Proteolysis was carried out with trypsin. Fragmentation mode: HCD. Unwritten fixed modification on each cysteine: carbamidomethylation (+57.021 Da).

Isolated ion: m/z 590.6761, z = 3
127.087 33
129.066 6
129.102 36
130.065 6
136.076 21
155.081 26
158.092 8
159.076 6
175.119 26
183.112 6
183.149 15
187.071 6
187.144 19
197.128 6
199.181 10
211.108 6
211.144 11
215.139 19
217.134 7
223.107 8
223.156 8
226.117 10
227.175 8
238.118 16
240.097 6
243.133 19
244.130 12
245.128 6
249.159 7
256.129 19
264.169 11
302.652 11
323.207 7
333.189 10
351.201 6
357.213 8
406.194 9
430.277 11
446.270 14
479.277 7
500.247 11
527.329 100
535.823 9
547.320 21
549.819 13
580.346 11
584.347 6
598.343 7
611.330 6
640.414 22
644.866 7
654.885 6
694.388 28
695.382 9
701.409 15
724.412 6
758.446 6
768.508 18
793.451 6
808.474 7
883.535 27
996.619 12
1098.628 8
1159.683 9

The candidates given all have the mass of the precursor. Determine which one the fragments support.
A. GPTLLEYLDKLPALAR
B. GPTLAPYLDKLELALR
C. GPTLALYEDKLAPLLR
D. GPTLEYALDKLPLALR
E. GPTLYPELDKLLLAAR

The answer is A. b and y ions that find a matching peak: 15 for A, 6 for B, 5 for C, 5 for D and 6 for E.

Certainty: very strong, 99%
Explained peaks:
y1 175.119
y4 430.277
y5 527.329
y5^2+ 264.169
y6 640.414
y7 768.508
y8 883.535
y9 996.619
y10 1159.683
y10^2+ 580.346
y11^2+ 644.866
y12^2+ 701.409
y14^2+ 808.474
b2 155.081
b3 256.129
y1-NH3 158.092
b3-H2O 238.118
b4-H2O 351.201
a2 127.087
internal-LP-CO 183.149
internal-TL-CO 187.144
internal-TL-H2O 197.128
internal-LL-CO 199.181
internal-LP 211.144
internal-TL 215.139
internal-LL 227.175
internal-LE 243.133
internal-DK 244.130
internal-LDK 357.213
internal-LEY 406.194
Imm-Y 136.076